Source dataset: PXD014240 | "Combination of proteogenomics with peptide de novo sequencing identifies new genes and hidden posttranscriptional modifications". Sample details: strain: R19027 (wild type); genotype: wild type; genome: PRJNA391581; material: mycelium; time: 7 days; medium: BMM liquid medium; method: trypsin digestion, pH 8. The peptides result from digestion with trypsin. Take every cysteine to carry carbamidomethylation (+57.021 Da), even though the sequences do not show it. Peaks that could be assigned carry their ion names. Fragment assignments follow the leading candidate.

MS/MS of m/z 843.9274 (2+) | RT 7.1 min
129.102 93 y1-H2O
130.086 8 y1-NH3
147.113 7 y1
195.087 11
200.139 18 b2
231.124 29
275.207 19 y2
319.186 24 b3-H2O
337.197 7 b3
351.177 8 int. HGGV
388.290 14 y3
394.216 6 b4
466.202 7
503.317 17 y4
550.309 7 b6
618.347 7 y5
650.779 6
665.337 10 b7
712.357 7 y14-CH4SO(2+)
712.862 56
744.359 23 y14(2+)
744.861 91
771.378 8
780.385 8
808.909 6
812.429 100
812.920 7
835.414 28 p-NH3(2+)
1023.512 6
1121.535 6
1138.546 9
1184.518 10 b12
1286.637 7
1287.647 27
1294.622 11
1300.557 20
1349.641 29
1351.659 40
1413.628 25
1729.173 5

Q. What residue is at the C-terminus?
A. The residue is lysine (K).

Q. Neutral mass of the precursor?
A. The calculation (m/z − 1.00728) × 2 returns 1685.840 Da.

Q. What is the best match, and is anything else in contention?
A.
#1 AKHGGVDAM[+15.9949]SVDDLKK 99%

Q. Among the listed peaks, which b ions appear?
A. b2, b3, b4, b6, b7 and b12.